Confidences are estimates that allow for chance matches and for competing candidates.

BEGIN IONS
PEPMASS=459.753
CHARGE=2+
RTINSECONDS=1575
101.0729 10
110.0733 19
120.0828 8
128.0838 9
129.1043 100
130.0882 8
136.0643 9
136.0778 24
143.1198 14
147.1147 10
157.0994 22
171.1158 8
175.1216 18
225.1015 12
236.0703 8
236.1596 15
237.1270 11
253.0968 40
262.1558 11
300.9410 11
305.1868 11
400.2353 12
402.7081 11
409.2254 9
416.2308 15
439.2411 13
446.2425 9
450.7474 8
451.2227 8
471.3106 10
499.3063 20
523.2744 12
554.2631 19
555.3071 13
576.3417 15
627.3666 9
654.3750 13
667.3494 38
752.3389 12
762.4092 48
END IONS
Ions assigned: 129.1043: a2, 762.4092: y8, 157.0994: b2, 576.3417: y6, 305.1868: y3, 147.1147: y1, 130.0882: y1-NH3, 450.7474: prec-H2O++
Candidate sequences: {"GVGETAVSAK": "65%"}
Neutral mass: 917.491 Da

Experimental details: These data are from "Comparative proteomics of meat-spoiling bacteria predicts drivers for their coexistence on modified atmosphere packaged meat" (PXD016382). The proteins had been digested by trypsin. Fragmentation by HCD; spectra measured on Q Exactive HF-X.